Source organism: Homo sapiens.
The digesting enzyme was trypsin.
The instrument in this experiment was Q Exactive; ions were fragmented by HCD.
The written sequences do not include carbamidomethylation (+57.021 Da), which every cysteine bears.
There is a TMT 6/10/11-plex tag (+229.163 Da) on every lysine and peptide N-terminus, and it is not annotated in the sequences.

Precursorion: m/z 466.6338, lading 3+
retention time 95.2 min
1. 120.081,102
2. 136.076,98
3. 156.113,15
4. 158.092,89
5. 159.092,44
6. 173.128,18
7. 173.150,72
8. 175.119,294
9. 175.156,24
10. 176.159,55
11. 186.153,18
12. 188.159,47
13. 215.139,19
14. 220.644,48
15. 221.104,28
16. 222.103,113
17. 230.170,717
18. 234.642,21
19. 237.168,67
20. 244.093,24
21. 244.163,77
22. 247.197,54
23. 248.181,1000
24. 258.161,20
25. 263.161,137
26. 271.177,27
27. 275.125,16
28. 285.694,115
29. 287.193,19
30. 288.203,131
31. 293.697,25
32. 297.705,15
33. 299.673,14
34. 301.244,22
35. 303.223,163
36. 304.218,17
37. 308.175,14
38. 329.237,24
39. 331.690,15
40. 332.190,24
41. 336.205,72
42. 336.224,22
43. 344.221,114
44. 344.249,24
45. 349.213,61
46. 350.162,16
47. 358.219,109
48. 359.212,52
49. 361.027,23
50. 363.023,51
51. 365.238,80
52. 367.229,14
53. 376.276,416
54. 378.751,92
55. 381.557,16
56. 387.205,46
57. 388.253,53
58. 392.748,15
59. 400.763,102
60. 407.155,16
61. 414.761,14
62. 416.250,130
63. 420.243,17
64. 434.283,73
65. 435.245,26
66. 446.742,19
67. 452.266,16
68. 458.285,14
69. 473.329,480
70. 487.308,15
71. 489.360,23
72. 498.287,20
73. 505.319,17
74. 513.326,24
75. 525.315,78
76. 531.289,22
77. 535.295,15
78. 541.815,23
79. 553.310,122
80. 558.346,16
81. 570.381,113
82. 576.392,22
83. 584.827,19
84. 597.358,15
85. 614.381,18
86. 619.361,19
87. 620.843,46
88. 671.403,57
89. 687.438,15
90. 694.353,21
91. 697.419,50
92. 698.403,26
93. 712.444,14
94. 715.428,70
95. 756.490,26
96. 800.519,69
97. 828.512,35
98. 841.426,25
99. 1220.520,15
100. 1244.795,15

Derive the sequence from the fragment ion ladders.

At charge 3+, a precursor m/z of 466.6338 gives a neutral mass of 1396.880 Da.

y series, C-terminal end first, starting from the mass of water plus a proton (19.018):
y1 376.276: +357.258 = K(+229.16)
y2 473.329: +97.053 = P
y3 570.381: +97.052 = P
MH+ exceeds the last y ion by 827.51, corresponding to a gap that this step does not resolve

b series from the N-terminal end, starting value H+ (1.007):
b? 614.381: +613.374 = a gap that this step does not resolve
b? 715.428: +101.047 = T
b? 828.512: +113.084 = L/I
Gap from the last b ion to MH+ - H2O: 551.36 = a gap that this step does not resolve

Combined: [613.374]TLPPK. These steps give only the mass of each gap. L is written for L/I.

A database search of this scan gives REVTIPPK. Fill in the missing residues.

[+229.1629]-REV accounts for the 613.374 gap (calc. 613.375).
The peptide's calculated mass is 1396.881 Da.

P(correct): 0.99
Explained peaks: 376.276 y1, 473.329 y2, 237.168 y2++, 570.381 y3, 285.694 y3++, 258.161 b2++, 614.381 b3, 715.428 b4, 358.219 b4++, 828.512 b5, 414.761 b5++, 498.287 b2-NH3, 597.358 b3-NH3, 697.419 b4-H2O, 698.403 b4-NH3, 349.213 b4-H2O++, 687.438 a4, 800.519 a5, 230.170 tag ion